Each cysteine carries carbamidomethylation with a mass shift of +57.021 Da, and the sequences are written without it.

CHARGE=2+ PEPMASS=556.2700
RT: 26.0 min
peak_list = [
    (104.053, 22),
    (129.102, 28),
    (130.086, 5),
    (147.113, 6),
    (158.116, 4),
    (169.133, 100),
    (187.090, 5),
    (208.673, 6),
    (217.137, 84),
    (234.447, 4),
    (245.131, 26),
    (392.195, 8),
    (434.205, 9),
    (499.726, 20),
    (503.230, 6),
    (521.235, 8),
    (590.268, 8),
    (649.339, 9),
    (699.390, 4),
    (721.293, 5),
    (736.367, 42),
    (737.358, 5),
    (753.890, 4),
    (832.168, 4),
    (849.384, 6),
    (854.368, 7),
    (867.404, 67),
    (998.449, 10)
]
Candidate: LMMSKENMK 99%
Modifications: none
Formula: C45H82N12O14S3
Precursor error: +1.7 ppm
Intensity explained: 67%
Bond coverage: 6 of 8
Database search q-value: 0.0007
Neutral mass: 1110.525 Da
Identified fragments: imm. M 104.053, y1-H2O 129.102, y1-NH3 130.086, y1 147.113, a2 217.137, b2 245.131, y3 392.195, y7 2+ 434.205, y8 2+ 499.726, y4-H2O 503.230, y4 521.235, y6 736.367, y7 867.404, y8 998.449

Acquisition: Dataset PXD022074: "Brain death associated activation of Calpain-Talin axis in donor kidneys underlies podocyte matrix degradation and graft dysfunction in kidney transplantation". Organism(s): Homo sapiens. Sample details: run type: fraction series; material: kidney cortex biopsy, pooled; fraction: gel slice 22. Digestion protease: trypsin. Tandem mass spectra were obtained on Q Exactive HF.